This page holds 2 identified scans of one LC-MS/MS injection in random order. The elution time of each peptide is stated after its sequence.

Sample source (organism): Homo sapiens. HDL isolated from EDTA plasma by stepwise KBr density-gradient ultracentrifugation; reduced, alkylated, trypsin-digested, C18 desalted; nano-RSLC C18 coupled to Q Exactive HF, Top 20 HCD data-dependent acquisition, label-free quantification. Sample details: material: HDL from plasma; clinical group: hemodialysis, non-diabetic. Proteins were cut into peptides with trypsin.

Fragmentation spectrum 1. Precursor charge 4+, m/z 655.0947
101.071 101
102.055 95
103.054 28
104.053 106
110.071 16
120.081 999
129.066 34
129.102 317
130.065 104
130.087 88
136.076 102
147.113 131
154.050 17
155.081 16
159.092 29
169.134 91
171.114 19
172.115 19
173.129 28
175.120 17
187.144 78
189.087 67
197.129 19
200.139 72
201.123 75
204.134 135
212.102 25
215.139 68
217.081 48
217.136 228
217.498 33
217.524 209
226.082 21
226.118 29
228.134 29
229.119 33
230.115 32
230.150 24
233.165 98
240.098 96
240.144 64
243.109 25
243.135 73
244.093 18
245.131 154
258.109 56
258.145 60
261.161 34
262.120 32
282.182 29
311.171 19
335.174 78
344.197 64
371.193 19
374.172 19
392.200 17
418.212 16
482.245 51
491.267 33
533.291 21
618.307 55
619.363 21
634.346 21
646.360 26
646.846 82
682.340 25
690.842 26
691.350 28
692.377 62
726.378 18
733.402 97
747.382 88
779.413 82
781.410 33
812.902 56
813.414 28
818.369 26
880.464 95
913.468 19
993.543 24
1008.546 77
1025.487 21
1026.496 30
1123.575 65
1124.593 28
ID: FNKPFVFLMIEQN(+0.98)TKSPLFMGK - 95%
Fragment matches:
m/z 101.07: imm Q
m/z 102.06: imm E
m/z 104.05: imm M
m/z 120.08: imm F
m/z 129.10: y1-18
m/z 130.09: y1-17
m/z 147.11: y1
m/z 189.09: int N(+0.98)T-28
m/z 204.13: y2
m/z 215.14: int IE-28
m/z 217.08: int N(+0.98)T
m/z 217.14: int LM-28
m/z 230.12: int EQ-28
m/z 230.15: int TK
m/z 233.17: int FL-28
m/z 240.10: int EQ-18
m/z 243.14: int IE
m/z 244.09: int QN(+0.98)
m/z 245.13: int LM
m/z 258.11: int EQ
m/z 261.16: int FL
m/z 262.12: b2
m/z 335.17: y3
m/z 344.20: int PFV
m/z 371.19: int IEQ
m/z 374.17: int MIE
m/z 392.20: int FLM
m/z 482.25: y4
m/z 491.27: int PFVF
m/z 634.35: b5
m/z 682.34: y12-17^2
m/z 690.84: y12^2
m/z 692.38: y6
m/z 733.40: b6
m/z 747.38: y13^2
m/z 779.41: y7
m/z 812.90: y14^2
m/z 880.46: b7
m/z 993.54: b8
m/z 1008.55: y9
m/z 1123.58: y10
m/z 1124.59: b9
RT: 44.6 min

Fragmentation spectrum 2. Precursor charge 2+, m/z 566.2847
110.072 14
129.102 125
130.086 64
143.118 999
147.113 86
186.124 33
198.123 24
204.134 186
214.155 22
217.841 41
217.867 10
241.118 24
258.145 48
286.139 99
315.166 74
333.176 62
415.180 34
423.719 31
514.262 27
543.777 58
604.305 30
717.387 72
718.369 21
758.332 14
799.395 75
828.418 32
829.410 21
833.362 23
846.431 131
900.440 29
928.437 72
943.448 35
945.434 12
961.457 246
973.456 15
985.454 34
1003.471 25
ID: (+57.02)-LDELRDEGK - 85%
Fragment matches:
m/z 129.10: y1-18
m/z 130.09: y1-17
m/z 143.12: a1
m/z 147.11: y1
m/z 186.12: y2-18
m/z 204.13: y2
m/z 258.15: a2
m/z 286.14: b2
m/z 315.17: y3-18
m/z 333.18: y3
m/z 415.18: b3
m/z 423.72: y7^2
m/z 514.26: int DELR
m/z 604.31: y5
m/z 717.39: y6
m/z 799.40: b6
m/z 828.42: y7-18
m/z 829.41: y7-17
m/z 846.43: y7
m/z 900.44: a7
m/z 928.44: b7
m/z 943.45: y8-18
m/z 961.46: y8
m/z 985.45: b8
RT: 19.5 min